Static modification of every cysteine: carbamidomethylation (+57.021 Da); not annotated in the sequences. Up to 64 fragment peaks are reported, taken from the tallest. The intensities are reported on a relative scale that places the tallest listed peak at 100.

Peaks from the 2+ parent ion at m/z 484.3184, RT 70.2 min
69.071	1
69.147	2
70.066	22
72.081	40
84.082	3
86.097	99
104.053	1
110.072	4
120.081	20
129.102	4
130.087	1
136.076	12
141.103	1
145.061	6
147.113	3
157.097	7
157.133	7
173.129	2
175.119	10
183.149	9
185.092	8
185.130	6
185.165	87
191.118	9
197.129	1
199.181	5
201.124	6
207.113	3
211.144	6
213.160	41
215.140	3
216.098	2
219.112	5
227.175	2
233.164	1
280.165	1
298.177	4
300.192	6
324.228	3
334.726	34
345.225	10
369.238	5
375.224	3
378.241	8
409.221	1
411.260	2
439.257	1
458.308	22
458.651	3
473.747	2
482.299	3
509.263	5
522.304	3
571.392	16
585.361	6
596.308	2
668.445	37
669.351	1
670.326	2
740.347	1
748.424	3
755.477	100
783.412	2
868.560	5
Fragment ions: 175.119 [y1] | 345.225 [y3] | 458.308 [y4] | 571.392 [y5] | 668.445 [y6] | 334.726 [y6 2+] | 755.477 [y7] | 378.241 [y7 2+] | 868.560 [y8] | 213.160 [b2] | 300.192 [b3] | 369.238 [y7-H2O 2+] | 185.165 [a2] | 157.097 [internal-SP-CO] | 157.133 [internal-LA-CO] | 173.129 [internal-IS-CO] | 183.149 [internal-PI-CO] | 185.092 [internal-SP] | 185.130 [internal-LA] | 199.181 [internal-IL-CO] | 201.124 [internal-IS] | 211.144 [internal-PI] | 227.175 [internal-IL] | 280.165 [internal-ISP-H2O] | 298.177 [internal-ISP] | 324.228 [internal-PIL] | 411.260 [internal-ISPI] | 70.066 [immonium P] | 72.081 [immonium V] | 86.097 [immonium L/I]
Putative peptide: VISPILAVR, 99%
Modified residues: none
Intensity explained: 83%
Cleavages seen: 7 of 8
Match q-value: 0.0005
Neutral mass: 966.622 Da
Order not fixed by the main ion series: A7-V8

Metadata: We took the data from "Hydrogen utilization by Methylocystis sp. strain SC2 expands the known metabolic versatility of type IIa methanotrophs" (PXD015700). Species of origin: Methylocystis hydrogenophila. Sample conditions: strain: SC2; material: cells. The enzyme used for digestion was trypsin. Spectra were acquired on Q Exactive.